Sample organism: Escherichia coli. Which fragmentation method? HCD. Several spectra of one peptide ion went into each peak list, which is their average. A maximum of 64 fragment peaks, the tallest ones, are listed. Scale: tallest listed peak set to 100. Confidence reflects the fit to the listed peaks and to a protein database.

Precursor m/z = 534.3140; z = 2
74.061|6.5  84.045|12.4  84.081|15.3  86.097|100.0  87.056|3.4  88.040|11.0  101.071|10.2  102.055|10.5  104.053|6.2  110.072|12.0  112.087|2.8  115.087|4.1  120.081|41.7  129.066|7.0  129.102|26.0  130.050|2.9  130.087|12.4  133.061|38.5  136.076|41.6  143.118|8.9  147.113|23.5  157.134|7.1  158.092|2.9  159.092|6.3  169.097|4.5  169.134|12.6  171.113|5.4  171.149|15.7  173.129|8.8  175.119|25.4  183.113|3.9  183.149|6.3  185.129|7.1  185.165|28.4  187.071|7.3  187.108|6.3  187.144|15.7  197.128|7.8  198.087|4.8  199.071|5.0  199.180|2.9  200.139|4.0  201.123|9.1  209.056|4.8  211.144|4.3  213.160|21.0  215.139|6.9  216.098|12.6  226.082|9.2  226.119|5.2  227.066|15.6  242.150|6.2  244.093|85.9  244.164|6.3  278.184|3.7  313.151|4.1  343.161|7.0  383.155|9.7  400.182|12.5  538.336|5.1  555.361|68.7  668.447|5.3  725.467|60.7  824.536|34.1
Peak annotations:
- 175.12: y1
- 555.36: y5
- 278.18: y5++
- 668.45: y6
- 725.47: y7
- 824.54: y8
- 244.09: b2
- 343.16: b3
- 400.18: b4
- 158.09: y1-NH3
- 538.34: y5-NH3
- 226.08: b2-H2O
- 227.07: b2-NH3
- 383.16: b4-NH3
- 88.04: a1
- 216.10: a2
- 143.12: internal GI-CO
- 157.13: internal AL-CO
- 169.10: internal PA
- 171.11: internal GI
- 183.15: internal IP-CO
- 185.13: internal AL
- 185.17: internal LV-CO
- 211.14: internal IP
- 213.16: internal LV
- 84.05: immonium Q-NH3
- 86.10: immonium L/I
- 101.07: immonium Q
- 112.09: immonium R-NH3
Peptide candidates:
#1 DQVGIPALVR, very high
Monoisotopic mass: 1066.6135 Da
Share of listed intensity explained: 60%
Organism: Escherichia coli
Order taken from the database: D1-Q2, P6-V9